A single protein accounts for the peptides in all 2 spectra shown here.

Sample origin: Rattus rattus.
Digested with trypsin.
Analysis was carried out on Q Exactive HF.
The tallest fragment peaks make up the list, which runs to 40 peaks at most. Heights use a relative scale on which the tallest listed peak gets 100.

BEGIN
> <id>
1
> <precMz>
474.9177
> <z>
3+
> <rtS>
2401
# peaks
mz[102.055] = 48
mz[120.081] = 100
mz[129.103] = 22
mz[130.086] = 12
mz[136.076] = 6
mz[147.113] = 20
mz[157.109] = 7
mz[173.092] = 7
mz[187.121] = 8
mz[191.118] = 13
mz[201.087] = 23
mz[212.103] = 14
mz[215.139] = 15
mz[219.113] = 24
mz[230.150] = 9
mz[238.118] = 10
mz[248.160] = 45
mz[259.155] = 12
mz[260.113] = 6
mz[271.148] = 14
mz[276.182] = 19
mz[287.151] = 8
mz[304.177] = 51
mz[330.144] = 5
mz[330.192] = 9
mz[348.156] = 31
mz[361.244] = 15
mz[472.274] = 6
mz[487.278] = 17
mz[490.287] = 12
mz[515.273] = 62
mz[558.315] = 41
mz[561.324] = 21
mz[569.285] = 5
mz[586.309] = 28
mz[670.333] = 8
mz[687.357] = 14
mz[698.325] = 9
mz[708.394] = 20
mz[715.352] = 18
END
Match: RFPNAEFAEITK, probability 99%
Peak annotations: 147.11: y1, 248.16: y2, 361.24: y3, 490.29: y4, 561.32: y5, 708.39: y6, 304.18: b2, 515.27: b4, 586.31: b5, 715.35: b6, 129.10: y1-H2O, 130.09: y1-NH3, 230.15: y2-H2O, 472.27: y4-H2O, 287.15: b2-NH3, 569.29: b5-NH3, 698.33: b6-NH3, 276.18: a2, 487.28: a4, 558.32: a5, 687.36: a6, 173.09: int AE-CO, 191.12: int FA-CO, 201.09: int AE, 212.10: int PN, 215.14: int IT, 219.11: int FA, 330.14: int AEF-H2O, 348.16: int AEF, 102.06: E immonium, 120.08: F immonium

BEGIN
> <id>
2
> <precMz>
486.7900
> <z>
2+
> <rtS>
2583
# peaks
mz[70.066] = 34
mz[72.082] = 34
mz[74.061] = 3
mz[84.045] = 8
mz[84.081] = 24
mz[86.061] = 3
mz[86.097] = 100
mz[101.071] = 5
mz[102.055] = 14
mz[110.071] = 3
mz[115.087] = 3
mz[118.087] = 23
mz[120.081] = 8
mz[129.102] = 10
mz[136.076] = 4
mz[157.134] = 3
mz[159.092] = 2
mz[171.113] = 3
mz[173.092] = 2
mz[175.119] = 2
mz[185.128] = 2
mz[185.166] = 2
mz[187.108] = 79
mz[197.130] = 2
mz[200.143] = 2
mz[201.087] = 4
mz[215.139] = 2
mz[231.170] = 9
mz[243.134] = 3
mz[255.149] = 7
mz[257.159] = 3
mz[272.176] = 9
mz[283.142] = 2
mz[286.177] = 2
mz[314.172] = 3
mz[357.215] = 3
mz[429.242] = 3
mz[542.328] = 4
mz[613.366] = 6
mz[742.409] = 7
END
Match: KQTALAELV, probability 99%
Peak annotations: 118.09: y1, 231.17: y2, 257.16: b2, 429.24: b4, 542.33: b5, 613.37: b6, 742.41: b7, 157.13: int AL-CO, 173.09: int TA, 185.13: int AL, 201.09: int AE, 215.14: int EL-CO, 243.13: int EL, 286.18: int TAL, 314.17: int LAE, 357.22: int TALA, 72.08: V immonium, 74.06: T immonium, 84.05: E-H2O immonium, 84.08: K-NH3 immonium, 86.10: L/I immonium, 101.07: Q immonium, 102.06: E immonium

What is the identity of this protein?
Albumin (Alb, P02770, Rattus norvegicus).

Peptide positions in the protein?
RFPNAEFAEITK (246-257), KQTALAELV (549-557).

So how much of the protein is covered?
3% (21 of 608 residues).